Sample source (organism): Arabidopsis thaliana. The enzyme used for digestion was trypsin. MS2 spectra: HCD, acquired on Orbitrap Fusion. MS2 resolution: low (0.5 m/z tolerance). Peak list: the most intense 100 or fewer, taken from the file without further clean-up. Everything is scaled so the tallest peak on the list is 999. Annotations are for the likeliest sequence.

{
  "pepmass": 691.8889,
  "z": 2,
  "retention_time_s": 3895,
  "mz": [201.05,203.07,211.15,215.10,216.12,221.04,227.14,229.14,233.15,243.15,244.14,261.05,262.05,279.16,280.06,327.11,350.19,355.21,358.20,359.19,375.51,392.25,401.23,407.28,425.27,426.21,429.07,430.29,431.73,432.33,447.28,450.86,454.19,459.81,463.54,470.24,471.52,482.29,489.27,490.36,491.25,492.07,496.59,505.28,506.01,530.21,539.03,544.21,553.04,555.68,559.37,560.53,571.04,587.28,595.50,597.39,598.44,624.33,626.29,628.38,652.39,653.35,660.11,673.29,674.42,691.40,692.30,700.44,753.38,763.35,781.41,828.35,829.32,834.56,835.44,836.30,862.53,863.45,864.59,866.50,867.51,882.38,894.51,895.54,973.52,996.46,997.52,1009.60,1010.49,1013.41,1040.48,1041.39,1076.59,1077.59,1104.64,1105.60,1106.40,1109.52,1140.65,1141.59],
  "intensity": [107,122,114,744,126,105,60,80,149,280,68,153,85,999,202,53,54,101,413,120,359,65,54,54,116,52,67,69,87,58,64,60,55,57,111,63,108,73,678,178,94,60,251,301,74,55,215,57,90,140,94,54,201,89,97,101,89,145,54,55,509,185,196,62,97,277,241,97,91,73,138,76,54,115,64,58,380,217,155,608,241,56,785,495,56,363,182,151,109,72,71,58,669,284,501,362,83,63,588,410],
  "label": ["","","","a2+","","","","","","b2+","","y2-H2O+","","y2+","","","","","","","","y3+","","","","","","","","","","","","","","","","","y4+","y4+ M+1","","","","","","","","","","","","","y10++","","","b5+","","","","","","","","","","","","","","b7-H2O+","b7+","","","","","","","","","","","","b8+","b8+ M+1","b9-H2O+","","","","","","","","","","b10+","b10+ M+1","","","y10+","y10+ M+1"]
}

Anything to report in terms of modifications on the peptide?
Yes, list oxidation on M11.

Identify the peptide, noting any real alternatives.
LEPTRPSIPIM[Oxidation]L (99%)

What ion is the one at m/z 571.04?
You are looking at y10++ at m/z 571.04, which corresponds to the last 10 residues (PTRPSIPIML), charge 2+.

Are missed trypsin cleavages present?
The peptide contains none.

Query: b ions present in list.
b2, b5, b7, b8 and b10.